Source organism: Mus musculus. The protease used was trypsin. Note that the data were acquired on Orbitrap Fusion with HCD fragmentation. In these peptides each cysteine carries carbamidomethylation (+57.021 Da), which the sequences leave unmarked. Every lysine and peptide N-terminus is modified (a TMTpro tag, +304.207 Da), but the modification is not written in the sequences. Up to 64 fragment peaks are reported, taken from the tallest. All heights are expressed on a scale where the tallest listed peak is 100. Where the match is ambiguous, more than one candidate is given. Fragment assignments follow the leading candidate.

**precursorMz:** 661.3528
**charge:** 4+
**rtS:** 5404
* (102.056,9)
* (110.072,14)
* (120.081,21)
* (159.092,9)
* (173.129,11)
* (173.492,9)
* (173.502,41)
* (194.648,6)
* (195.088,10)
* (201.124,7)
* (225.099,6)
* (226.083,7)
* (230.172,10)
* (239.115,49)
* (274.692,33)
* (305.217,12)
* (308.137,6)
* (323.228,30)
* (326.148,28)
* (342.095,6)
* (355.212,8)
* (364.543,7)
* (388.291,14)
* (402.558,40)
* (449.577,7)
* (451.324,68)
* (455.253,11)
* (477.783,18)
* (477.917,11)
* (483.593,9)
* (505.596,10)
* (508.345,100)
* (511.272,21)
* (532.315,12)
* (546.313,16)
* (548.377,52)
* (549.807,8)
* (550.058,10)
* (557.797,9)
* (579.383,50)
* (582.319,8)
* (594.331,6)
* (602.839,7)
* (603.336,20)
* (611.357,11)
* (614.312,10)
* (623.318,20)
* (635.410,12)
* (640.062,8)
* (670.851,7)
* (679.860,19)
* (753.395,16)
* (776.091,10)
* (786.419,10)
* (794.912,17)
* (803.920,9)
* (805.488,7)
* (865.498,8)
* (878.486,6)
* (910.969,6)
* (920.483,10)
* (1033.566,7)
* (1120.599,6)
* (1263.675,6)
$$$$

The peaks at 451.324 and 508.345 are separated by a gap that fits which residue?
With a residue mass of 57.021, glycine (G) matches the gap of 57.021.

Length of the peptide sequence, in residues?
Peptide length = 19 residues.

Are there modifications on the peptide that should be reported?
No, none to report.

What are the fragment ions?
102.056 Imm-E, 110.072 Imm-H, 120.081 Imm-F, 305.217 tag ion, 451.324 y1, 508.345 y2, 557.797 b8^2, 579.383 y3, 614.312 b9-H2O^2, 623.318 b9^2, 670.851 b10-H2O^2, 679.860 b10^2, 753.395 b11^2, 794.912 b12-H2O^2, 803.920 b12^2, 910.969 b14^2

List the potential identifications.
- THSPQTSAMLFTVDNEAGK 0.90

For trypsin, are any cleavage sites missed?
None were missed.